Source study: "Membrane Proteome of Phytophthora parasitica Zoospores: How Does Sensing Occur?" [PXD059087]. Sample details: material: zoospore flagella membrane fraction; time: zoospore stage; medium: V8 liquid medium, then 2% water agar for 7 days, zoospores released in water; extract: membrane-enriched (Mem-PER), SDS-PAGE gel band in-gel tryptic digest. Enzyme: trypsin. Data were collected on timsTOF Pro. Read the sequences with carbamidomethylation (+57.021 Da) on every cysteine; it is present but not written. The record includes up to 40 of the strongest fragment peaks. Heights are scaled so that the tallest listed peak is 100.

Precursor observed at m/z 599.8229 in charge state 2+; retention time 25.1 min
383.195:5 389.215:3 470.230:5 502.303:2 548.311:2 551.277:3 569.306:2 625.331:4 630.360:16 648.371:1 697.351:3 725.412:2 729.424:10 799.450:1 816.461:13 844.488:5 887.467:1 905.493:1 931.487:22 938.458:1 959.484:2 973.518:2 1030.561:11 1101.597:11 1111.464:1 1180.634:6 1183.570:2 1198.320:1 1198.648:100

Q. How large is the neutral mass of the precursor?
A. Applying (m/z − 1.00728) × 2 yields 1197.631 Da.

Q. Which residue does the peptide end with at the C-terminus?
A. It is arginine (R).

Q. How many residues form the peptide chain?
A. It contains 12 residues.

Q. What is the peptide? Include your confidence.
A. PAVDSVGALVDR (confident)

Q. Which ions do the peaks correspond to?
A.
383.195,b4
389.215,y3
470.230,b5
502.303,y4
551.277,b6-H2O
630.360,y6
697.351,b8
729.424,y7
816.461,y8
931.487,y9
1030.561,y10
1101.597,y11
1198.648,parent

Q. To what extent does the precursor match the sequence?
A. m/z (calc) = 599.8250; error = -3.4 ppm.

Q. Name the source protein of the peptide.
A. Holocytochrome c-type synthase (L917_04052, W2LQV7), residues 262 to 273; number of other genes with the same peptide: 2.